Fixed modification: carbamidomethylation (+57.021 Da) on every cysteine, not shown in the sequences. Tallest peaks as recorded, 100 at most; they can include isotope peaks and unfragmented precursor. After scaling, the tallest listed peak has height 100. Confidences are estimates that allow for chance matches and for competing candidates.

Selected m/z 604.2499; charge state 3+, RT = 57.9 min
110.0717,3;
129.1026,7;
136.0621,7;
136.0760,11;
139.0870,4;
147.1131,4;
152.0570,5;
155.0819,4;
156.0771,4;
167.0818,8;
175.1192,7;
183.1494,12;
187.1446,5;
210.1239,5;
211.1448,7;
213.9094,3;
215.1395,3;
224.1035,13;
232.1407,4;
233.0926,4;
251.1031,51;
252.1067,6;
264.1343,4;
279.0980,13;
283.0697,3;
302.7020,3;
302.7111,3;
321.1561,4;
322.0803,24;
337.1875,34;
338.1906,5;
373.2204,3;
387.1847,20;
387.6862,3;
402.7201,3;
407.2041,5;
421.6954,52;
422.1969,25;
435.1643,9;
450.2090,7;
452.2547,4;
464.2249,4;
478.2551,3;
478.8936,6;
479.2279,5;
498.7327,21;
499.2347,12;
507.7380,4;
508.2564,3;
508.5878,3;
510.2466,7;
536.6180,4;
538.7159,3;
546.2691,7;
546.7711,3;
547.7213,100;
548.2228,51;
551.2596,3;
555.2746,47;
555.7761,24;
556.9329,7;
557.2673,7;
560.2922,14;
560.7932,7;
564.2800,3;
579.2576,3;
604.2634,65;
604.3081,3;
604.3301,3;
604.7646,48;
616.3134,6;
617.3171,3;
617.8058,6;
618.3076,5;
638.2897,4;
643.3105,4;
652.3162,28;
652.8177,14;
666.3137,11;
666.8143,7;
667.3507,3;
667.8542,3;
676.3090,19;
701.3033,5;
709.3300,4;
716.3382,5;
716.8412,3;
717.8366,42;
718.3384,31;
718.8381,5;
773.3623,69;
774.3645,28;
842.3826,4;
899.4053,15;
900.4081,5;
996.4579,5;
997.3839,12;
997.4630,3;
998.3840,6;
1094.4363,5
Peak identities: 175.1192 = y1 +R | 373.2204 = y3 +PT | 402.7201 = y7^2+ | 452.2547 = y8^2+ +V | 560.2922 = y10^2+ +SE | 617.8058 = y11^2+ +D | 701.3033 = y12^2+ +S[Phospho] | 279.0980 = b2 +DY | 652.3162 = y12-98^2+ | 717.8366 = y13-98^2+ | 251.1031 = a2 | 136.0760 = immonium Y | 252.1067 = a2 M+1 | 560.7932 = y10^2+ M+1 | 618.3076 = y11^2+ M+1 | 652.8177 = y12-98^2+ M+1 | 718.3384 = y13-98^2+ M+1 | 718.8381 = y13-98^2+ M+2
Candidates:
* DYMS[Phospho]DSEVSSTRPTR (99%)
Formula: C69H112N21O32PS
Calculated mass: 1809.7241 Da
Protein match: Protein piccolo (PCLO, Q9Y6V0)
Protein positions: 3832-3846
Neutral mass: 1809.728 Da
Order not shown by the fragments: D1-Y2, S6-E7, S9-R12, P13-T14

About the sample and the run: Derived from Homo sapiens. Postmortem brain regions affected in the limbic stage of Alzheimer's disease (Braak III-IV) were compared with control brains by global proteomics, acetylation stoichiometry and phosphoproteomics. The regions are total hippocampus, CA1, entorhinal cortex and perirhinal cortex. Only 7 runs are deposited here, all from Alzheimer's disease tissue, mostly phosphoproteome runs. Sample conditions: material: brain tissue, hippocampal formation; clinical group: Alzheimer's disease (Braak stage III-IV); extract: Fe(III)-IMAC phosphopeptide enrichment. enzyme=trypsin. Fragmentation by HCD; spectra measured on Q Exactive HF.